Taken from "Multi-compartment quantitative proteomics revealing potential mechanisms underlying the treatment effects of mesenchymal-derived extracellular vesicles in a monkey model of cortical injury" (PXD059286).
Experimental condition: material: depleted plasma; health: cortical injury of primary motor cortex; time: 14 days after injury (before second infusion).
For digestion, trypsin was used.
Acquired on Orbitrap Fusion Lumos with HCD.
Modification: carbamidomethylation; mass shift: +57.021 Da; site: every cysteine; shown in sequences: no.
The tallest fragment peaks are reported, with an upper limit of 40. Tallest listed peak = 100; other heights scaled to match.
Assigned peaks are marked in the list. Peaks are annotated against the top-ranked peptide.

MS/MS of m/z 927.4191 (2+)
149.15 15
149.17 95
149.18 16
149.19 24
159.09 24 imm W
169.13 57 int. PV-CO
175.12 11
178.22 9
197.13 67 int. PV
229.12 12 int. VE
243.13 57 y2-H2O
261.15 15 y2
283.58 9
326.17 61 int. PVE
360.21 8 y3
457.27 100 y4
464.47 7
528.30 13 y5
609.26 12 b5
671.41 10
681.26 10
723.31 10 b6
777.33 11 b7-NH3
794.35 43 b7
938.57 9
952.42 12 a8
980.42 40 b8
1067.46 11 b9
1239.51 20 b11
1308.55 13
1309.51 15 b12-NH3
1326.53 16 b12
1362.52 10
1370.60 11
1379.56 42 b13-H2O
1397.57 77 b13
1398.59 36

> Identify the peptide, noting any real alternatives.
  LHDNENAWSGDSAPVEL (prob. 99%)

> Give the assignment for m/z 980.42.
mz=980.42; ion=b8; description=the first 8 residues (LHDNENAW), charge 1+

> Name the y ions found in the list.
y2, y3, y4 and y5.